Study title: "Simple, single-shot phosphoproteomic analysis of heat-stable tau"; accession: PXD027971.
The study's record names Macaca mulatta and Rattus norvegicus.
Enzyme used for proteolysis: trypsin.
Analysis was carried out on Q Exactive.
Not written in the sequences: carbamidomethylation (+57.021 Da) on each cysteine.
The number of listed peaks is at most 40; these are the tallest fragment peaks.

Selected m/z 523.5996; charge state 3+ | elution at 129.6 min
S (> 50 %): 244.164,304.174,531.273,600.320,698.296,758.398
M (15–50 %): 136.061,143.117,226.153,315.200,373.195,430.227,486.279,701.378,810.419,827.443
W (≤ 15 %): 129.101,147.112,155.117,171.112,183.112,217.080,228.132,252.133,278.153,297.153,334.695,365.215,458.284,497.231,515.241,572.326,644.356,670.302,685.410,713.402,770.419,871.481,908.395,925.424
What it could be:
1. RFS(+79.97)LNLGGITDAPK: 0.99
Mass error: +0.6 ppm
Intensity explained: 84%
Peaks accounted for:
mz,ion
698.30,b5
758.40,y8
531.27,y5
244.16,y2
600.32,b5-98
304.17,b2
701.38,y7
315.20,y3
486.28,b4-98
430.23,y4
143.12,LG-28 internal
827.44,b8-98
373.20,b3-98
226.15,y2-18
644.36,y6
129.10,y1-18
147.11,y1
925.42,b8
670.30,a5
908.40,b8-17
871.48,y9
171.11,LG internal
770.42,b7-98
228.13,LN internal
713.40,b6-98
217.08,TD internal